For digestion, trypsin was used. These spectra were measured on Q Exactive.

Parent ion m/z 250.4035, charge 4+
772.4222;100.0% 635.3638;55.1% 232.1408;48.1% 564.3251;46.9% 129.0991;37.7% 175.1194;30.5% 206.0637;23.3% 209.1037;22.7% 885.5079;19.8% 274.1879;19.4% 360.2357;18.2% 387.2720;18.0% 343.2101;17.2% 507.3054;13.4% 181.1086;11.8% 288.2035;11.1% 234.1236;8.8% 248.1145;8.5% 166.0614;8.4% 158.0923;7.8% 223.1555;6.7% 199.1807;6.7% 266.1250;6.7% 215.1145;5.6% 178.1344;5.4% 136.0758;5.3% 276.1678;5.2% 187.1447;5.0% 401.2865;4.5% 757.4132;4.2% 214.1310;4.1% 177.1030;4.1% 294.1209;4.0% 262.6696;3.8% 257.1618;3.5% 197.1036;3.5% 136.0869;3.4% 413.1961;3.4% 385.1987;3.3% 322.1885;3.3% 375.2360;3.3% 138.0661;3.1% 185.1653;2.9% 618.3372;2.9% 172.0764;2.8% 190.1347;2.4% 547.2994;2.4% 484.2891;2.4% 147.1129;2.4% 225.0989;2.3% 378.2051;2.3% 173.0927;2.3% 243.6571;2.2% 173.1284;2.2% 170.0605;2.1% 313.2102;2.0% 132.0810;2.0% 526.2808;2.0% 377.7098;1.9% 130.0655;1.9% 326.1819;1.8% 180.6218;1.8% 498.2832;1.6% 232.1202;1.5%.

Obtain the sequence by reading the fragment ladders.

The precursor at m/z 250.4035 with charge 4+ has a neutral mass of 997.585 Da.

y-ion series, C-terminus onward, starting at 19.018 (water plus a proton):
y1 175.1194: +156.1016 = R
y2 232.1408: +57.0214 = G
y3 360.2357: +128.0949 = K
y4 507.3054: +147.0697 = F
y5 564.3251: +57.0197 = G
y6 635.3638: +71.0387 = A
y7 772.4222: +137.0584 = H
y8 885.5079: +113.0857 = L/I
Last y ion to MH+: 113.08 = L/I

Peptide match LLHAGFKGR; calc. mass 997.582 Da. Caveat: nothing in these steps tells L from I.

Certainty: near certain, 99%
Peak assignments: y1-NH3 = 158.0923 | y1 = 175.1194 | y3++ = 180.6218 | int HA-CO = 181.1086 | a2 = 199.1807 | int HA = 209.1037 | y2-H2O = 214.1310 | y2-NH3 = 215.1145 | y2 = 232.1408 | int HAG = 266.1250 | int LHA = 322.1885 | y3-NH3 = 343.2101 | y3 = 360.2357 | y7-NH3++ = 378.2051 | int HAGF = 413.1961 | y4 = 507.3054 | y5-NH3 = 547.2994 | y5 = 564.3251 | y6-NH3 = 618.3372 | y6 = 635.3638 | y7 = 772.4222 | y8 = 885.5079